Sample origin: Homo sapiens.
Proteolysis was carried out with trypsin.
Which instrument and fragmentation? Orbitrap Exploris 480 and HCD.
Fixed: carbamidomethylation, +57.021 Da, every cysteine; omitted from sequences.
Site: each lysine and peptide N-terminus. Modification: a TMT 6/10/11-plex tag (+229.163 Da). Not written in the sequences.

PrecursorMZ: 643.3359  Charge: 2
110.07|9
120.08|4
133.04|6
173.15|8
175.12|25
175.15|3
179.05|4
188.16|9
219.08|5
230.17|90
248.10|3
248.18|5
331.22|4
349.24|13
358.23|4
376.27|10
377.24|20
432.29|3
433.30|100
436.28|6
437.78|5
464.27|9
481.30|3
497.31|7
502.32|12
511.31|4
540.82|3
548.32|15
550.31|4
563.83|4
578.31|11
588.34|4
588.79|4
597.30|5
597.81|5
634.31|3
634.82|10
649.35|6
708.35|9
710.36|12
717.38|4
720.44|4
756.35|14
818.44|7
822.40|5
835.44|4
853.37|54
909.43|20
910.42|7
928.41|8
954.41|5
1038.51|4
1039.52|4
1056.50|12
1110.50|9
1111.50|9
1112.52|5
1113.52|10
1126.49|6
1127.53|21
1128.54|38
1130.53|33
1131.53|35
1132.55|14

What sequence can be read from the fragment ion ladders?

The 2+ precursor at m/z 643.3359 corresponds to a neutral mass of 1284.657 Da.

Starting from water plus a proton (19.018), the y series reads from the C-terminus:
y1 376.27: +357.25 = K(+229.16)
y2 433.30: +57.03 = G
y3 548.32: +115.02 = maybe D
y4 708.35: +160.03 = C(+57.02)
y5 822.40: +114.05 = N
y6 909.43: +87.03 = S
MH+ - last y ion: 376.23 = F with the terminal +229.16

Take a proton (1.007) as the start and read the b series from the N-terminus:
b1 377.24: +376.23 = F with the terminal +229.16
b2 464.27: +87.03 = S
b3 578.31: +114.04 = N
b5 853.37: +275.06 = a gap (could be C(+57.02) + D, in either order)
From: last b ion; to: whole peptide (MH+ - H2O); difference: 414.28 = a gap (could be G + K(+229.16), in either order)

What the steps support is FSNC{115.02}GK; they leave the rest open.

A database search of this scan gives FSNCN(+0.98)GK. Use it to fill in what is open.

115.02 Da is N(+0.98), whose residues add up to 115.027.
The peptide's calculated mass is 1284.654 Da.

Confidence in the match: 99%
Annotated peaks: immonium F = 120.08, immonium C(cam) = 133.04, tag ion = 230.17, a_1 = 349.24, y_1 = 376.27, b_1 = 377.24, y_2 = 433.30, a_2 = 436.28, b_2 = 464.27, y_3 = 548.32, a_3 = 550.31, b_3 = 578.31, p-NH3^2 = 634.82, y_4 = 708.35, y_5 = 822.40, b_5 = 853.37, y_6 = 909.43